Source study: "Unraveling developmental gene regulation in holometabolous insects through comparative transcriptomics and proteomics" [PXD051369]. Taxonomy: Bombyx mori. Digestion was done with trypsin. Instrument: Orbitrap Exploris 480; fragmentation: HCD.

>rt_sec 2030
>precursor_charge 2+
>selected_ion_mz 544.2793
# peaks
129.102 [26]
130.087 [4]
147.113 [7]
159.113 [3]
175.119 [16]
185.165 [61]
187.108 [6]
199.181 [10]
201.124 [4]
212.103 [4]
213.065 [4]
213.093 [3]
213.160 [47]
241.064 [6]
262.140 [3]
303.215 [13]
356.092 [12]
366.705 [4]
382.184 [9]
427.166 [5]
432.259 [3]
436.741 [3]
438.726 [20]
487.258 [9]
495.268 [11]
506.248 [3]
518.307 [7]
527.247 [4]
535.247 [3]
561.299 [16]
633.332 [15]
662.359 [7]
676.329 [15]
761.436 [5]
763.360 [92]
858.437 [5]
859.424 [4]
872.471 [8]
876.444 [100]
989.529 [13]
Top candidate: NPDVSWNKK
Reliability: confident
Other possibilities: none
Precursor error: -1.6 ppm | Intensity explained: 32% | Cleavages seen: 5 of 8 | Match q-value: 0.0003
Fragment assignments:
y1	147.113
y5	662.359
y6	761.436
y7	876.444
y7 2+	438.726
y8 2+	487.258
b2	212.103
y1-H2O	129.102
y1-NH3	130.087
y7-H2O	858.437
y7-NH3	859.424